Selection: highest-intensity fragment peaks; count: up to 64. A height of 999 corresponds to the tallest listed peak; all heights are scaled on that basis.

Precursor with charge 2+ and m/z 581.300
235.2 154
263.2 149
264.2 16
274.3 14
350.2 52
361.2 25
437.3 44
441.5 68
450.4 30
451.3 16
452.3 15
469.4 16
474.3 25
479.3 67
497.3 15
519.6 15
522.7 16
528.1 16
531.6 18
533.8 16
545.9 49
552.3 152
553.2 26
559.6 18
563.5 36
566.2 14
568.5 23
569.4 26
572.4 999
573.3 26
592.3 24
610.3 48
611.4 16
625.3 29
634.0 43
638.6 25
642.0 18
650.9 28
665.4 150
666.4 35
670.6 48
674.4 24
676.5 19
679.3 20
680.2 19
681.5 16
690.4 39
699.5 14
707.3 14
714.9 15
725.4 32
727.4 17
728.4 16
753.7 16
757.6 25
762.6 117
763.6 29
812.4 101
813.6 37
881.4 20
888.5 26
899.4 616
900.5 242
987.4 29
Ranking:
1. VYSFLDYVR: 0.99
Modifications: none; Calculated mass: 1160.5866 Da; Share of listed intensity explained: 73%; Cleavages seen: 7 of 8
Peak identities:
  235.2 a_2
  263.2 b_2
  350.2 b_3
  437.3 y_3
  450.4 y_7²⁺
  479.3 b_4-H2O
  552.3 y_4
  553.2 y_4+i
  572.4 p-H2O²⁺
  592.3 b_5-H2O
  610.3 b_5
  611.4 b_5+i
  665.4 y_5
  666.4 y_5+i
  725.4 b_6
  812.4 y_6
  813.6 y_6+i
  888.5 b_7
  899.4 y_7
  900.5 y_7+i
  987.4 b_8

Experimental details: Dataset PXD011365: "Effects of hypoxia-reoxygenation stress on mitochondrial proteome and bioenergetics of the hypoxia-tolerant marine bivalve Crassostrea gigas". Sample: Magallana gigas. Gill mitochondria isolated; total proteins separated by 1D PAGE and in-gel trypsin digested (LTQ Orbitrap Classic), or phosphoproteins enriched with Pro-Q Diamond, short 1D PAGE cleanup, in-gel digestion, StageTips; C18 nanoLC, data-dependent CID MS/MS on LTQ Orbitrap Velos. The sample: material: gill mitochondria; extract: phosphoprotein-enriched mitochondrial proteins. Cleaved with trypsin. Expect fragment mass errors of up to 0.5 m/z.